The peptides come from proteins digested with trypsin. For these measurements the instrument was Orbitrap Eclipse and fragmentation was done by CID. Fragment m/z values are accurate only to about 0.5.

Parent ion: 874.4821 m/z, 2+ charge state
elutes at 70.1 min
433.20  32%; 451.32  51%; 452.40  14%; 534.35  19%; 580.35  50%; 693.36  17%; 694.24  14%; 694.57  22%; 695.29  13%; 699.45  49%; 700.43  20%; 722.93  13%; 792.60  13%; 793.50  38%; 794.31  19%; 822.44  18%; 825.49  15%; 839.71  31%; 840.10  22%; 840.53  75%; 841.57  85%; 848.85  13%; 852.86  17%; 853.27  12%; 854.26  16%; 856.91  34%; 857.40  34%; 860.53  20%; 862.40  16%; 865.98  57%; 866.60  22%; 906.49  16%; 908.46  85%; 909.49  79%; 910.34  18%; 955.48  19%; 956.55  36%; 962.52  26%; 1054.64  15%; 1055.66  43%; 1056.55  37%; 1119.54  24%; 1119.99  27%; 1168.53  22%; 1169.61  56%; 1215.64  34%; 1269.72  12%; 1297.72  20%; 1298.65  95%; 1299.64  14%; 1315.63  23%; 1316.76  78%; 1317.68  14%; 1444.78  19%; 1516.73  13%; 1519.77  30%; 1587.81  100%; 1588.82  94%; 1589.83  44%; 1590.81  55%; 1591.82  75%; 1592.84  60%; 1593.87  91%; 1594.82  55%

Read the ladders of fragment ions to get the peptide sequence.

A neutral mass of 1746.950 Da follows from the precursor at m/z 874.4821 with charge 2+.

The y ladder begins at 19.018 (water plus a proton) and is read from the C-terminus:
y1 451.32: +432.30 = K(+304.21)
y2 580.35: +129.03 = E
y3 693.36: +113.01 = L/I
y4 840.53: +147.17 = F
y5 955.48: +114.95 = D
y6 1054.64: +99.16 = V
y8 1315.63: +260.99 = a gap (could be C(+57.02) + T, or F + N, or M(+15.99) + N, in either order)
MH+ - last y ion: 432.33 = Q with the terminal +304.21

Here is the b series, read from the N-terminus and starting from a proton (1.007):
b1 433.20: +432.19 = Q with the terminal +304.21
b2 534.35: +101.15 = T
b4 793.50: +259.15 = a gap (could be C(+57.02) + V, or M + Q, in either order)
b5 908.46: +114.96 = D
b6 1055.66: +147.20 = F
b7 1168.53: +112.87 = L/I
Last b ion to whole peptide (MH+, less water): 561.42 = a gap (could be E + K(+304.21), in either order)

The complement of y 1054.64 lies 159.97 from b 534.35: C(+57.02)

The spectrum matches (+304.21)-QTC(+57.02)VDFIEK(+304.21), whose calculated mass is 1746.947 Da. The ladders do not distinguish L from I.

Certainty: confident
Peaks accounted for: 433.20 is b1 | 451.32 is y1 | 452.40 is y1 isotope | 534.35 is b2 | 580.35 is y2 | 693.36 is y3 | 793.50 is b4 | 794.31 is b4 isotope | 822.44 is y4-H2O | 840.53 is y4 | 908.46 is b5 | 955.48 is y5 | 1054.64 is y6 | 1055.66 is b6 | 1056.55 is b6 isotope | 1168.53 is b7 | 1297.72 is b8 or y8-H2O | 1315.63 is y8